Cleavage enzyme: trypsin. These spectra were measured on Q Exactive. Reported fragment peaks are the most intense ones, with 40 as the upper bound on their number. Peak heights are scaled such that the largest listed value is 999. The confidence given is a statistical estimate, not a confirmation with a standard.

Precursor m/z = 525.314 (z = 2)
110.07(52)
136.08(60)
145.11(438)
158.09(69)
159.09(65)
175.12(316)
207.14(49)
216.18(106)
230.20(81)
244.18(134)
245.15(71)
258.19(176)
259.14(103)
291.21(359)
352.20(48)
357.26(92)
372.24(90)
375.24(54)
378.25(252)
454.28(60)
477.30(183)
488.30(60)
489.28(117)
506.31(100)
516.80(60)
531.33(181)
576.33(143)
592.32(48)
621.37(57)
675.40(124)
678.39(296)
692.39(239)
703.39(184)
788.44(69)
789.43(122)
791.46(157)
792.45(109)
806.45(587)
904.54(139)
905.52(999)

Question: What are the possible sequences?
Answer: [+144.1021]-VQFGVVTR
Certainty: almost certain

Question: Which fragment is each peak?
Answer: y1 175.12; y3 375.24; y5 531.33; y6 678.39; y7 806.45; b1 244.18; b2 372.24; b4 576.33; b5 675.40; y1-NH3 158.09; y2-NH3 259.14; y7-H2O 788.44; y7-NH3 789.43; a1 216.18; p-NH3²⁺ 516.80; whole tag 145.11